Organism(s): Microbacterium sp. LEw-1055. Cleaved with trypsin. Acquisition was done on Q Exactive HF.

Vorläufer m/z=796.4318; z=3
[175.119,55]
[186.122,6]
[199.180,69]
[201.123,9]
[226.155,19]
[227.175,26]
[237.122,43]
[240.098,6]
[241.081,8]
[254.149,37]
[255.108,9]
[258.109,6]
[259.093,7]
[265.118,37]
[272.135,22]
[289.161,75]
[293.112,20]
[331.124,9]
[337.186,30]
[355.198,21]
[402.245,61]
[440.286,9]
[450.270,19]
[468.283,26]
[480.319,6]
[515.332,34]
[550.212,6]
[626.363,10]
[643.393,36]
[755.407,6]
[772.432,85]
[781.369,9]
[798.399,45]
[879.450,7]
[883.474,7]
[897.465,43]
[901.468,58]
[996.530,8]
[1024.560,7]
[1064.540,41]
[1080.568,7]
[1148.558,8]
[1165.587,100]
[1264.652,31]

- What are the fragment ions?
  175.119	y1
199.180	a2
201.123	int. VT
227.175	b2
237.122	int. TY-CO
240.098	int. EQ-H2O
241.081	int. EE-H2O
254.149	int. PGV
258.109	int. EQ
259.093	int. EE
265.118	int. TY
272.135	y2-NH3
289.161	y2
293.112	int. YE
331.124	int. SEN
355.198	int. PGVT
402.245	y3
468.283	int. PGVTL
480.319	b5
515.332	y4
550.212	int. YEEQ
626.363	y5-NH3
643.393	y5
755.407	y6-NH3
772.432	y6
883.474	y7-H2O
901.468	y7
1024.560	b10
1064.540	y8
1148.558	y9-NH3
1165.587	y9
1264.652	y10

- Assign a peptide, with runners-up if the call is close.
  1. LLPGVTLSENVVTYEEQILNR (0.99)